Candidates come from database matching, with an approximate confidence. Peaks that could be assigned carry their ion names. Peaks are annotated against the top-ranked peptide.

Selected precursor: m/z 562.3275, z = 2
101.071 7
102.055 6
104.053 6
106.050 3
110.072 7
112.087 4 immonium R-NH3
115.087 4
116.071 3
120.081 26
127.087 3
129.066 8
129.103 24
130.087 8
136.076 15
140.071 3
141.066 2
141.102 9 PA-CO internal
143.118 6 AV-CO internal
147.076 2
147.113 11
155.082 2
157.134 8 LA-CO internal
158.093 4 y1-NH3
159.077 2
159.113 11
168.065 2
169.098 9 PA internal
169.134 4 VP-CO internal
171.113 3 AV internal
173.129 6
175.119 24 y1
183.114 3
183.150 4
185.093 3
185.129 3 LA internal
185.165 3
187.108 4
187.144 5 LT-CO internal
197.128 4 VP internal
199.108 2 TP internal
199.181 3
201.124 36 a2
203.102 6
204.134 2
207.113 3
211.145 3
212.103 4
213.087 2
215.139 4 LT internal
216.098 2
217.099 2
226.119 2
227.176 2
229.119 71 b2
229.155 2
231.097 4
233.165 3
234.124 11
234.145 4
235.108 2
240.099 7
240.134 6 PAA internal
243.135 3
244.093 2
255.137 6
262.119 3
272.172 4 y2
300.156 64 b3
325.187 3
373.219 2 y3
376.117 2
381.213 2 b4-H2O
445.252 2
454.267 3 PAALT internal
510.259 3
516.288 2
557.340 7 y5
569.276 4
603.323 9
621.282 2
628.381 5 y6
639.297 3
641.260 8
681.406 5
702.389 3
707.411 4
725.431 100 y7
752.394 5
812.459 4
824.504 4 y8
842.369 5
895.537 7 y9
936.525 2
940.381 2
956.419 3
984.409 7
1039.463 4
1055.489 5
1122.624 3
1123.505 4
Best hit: DLAVPAALTPR
Conf.: 0.99
Other possibilities: none close
Molecular formula: C50H86N14O15; Calculated monoisotopic mass: 1122.6397 Da; Error: +0.7 ppm; Share of listed intensity explained: 54%; Cleavages seen: 8 of 10; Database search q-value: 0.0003; Source protein: Nuclear pore membrane glycoprotein 210 (NUP210, Q8TEM1); Precursor neutral mass: 1122.640 Da; Order taken from the database: D1-L2, A7-L8

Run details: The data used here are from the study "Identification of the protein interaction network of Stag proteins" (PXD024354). Sample: Homo sapiens. The study maps chromatin-bound STAG1 (SA1) interaction partners in HCT116 cells with and without acute auxin-induced RAD21 (cohesin) degradation. SA1 immunoprecipitations from untreated, auxin-treated, control siRNA and SA1 siRNA cells, plus IgG mock pulldowns, were compared by label-free quantification in three biological replicates. Experimental condition: strain: HCT116 RAD21-mAID-mClover OsTIR1; material: chromatin-bound protein immunoprecipitate. The digesting enzyme was trypsin. MS/MS acquired on Q Exactive. Where isotope peaks gave a fragment's charge, it was converted to its singly charged m/z.